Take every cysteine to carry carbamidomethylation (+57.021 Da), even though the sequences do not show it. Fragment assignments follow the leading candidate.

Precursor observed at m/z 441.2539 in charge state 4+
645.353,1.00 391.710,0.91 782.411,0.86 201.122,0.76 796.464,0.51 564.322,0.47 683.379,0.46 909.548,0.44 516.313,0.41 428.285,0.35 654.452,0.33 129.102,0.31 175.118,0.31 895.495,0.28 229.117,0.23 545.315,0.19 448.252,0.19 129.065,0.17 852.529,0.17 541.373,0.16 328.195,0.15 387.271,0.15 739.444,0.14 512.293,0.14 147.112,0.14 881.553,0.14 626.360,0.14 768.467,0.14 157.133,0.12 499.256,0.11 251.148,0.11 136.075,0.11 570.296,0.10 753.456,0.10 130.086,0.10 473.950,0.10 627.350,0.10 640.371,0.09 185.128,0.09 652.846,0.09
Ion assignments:
- 175.118: y1
- 387.271: y3
- 516.313: y4
- 645.353: y5
- 782.411: y6
- 391.710: y6²⁺
- 895.495: y7
- 448.252: y7²⁺
- 473.950: y12³⁺
- 512.293: y13³⁺
- 545.315: y14³⁺
- 564.322: y15³⁺
- 129.065: b2
- 499.256: b5
- 570.296: b6
- 683.379: b7
- 157.133: int. AI-CO
- 185.128: int. AI
- 251.148: int. LH
Hits:
1) AGVDRAIAILHEELVR	almost certain
Chemical formula: C77H132N24O23
Calculated mass: 1760.9897 Da
Precursor mass error: -1.8 ppm
Cleavages seen: 13 of 15
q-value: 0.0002
Observed mass: 1760.986 Da

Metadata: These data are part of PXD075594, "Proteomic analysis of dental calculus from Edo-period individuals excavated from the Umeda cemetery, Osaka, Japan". Recorded for this sample: organism: Homo sapiens; material: dental calculus (archaeological). Cleaved with trypsin. Data were collected with HCD fragmentation on Q Exactive Plus.